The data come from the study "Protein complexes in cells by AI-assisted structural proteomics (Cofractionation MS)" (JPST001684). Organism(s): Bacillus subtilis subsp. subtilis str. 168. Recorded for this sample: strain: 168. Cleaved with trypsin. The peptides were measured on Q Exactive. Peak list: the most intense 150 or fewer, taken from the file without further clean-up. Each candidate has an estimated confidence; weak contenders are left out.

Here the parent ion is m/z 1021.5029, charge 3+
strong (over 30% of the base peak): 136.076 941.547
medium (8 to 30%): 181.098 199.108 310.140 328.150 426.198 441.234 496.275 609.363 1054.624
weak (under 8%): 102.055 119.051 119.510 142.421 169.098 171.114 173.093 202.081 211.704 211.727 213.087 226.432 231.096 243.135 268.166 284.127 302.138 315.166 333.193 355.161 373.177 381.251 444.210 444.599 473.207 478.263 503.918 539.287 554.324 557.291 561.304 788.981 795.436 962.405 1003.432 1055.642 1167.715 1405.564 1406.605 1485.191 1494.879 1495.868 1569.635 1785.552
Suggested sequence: ETAAAIEEGMSGEEYPTELIPAVIDIWK
Estimated probability: 0.90
PTMs: none | Elemental formula: C137H212N30O47S | Calculated monoisotopic mass: 3061.4842 Da | Share of listed intensity explained: 85% | Bond coverage: 13 of 27 | Taxon: Bacillus subtilis | Residues the ladder does not order: E1-T2, E7-M10, S11-E14, P16-E18, P21-I24, D25-I26, W27-K28
What each peak is:
* 333.193 = y2
* 561.304 = y4
* 941.547 = y8
* 1054.624 = y9
* 1167.715 = y10
* 1494.879 = y13
* 231.096 = b2
* 302.138 = b3
* 373.177 = b4
* 444.210 = b5
* 557.291 = b6
* 1003.432 = b10
* 1405.564 = b14
* 213.087 = b2-H2O
* 284.127 = b3-H2O
* 355.161 = b4-H2O
* 426.198 = b5-H2O
* 539.287 = b6-H2O
* 102.055 = a1
* 169.098 = int(PA)
* 171.114 = int(AV)
* 173.093 = int(TA)
* 181.098 = int(PT-H2O)
* 199.108 = int(PT)
* 243.135 = int(IE)
* 268.166 = int(PAV)
* 310.140 = int(PTE-H2O)
* 315.166 = int(TAAA)
* 328.150 = int(PTE)
* 381.251 = int(IPAV)
* 441.234 = int(PTEL)
* 496.275 = int(PAVID)
* 609.363 = int(PAVIDI)
* 136.076 = immonium Y